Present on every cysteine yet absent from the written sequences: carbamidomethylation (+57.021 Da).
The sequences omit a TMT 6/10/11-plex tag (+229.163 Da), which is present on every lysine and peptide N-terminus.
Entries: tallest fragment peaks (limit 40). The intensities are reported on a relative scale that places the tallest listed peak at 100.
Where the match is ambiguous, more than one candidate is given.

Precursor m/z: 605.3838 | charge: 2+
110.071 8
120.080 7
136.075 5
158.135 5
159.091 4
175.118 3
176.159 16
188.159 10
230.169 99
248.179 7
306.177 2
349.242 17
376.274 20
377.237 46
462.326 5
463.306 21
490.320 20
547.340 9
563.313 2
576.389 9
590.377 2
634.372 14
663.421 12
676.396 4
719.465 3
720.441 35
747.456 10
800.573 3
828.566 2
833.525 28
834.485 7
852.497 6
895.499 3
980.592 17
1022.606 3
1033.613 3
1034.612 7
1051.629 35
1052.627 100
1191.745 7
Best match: FLGSLSK [0.99]
Modified residues: only the fixed ones; Chemical formula: C51[13C]8H98N10[15N]2O14; Theoretical neutral mass: 1208.7535 Da; Explained intensity: 59%; Cleavages seen: 6 of 6; Source protein: Endothelin-converting enzyme 1 (NEMVEDRAFT_v1g135094, A7SWD5); Neutral mass: 1208.753 Da
Assignments: y1 376.274; y2 463.306; y3 576.389; y4 663.421; y5 720.441; y6 833.525; b1 377.237; b2 490.320; b3 547.340; b4 634.372; b5 747.456; b6 834.485; a1 349.242; a2 462.326; a5 719.465; imm(F) 120.080; whole tag 230.169

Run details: The biological material was derived from Nematostella vectensis. Sample conditions: material: decellularized mesoglea (extracellular matrix). Protease: trypsin. Acquisition instrument: Q Exactive.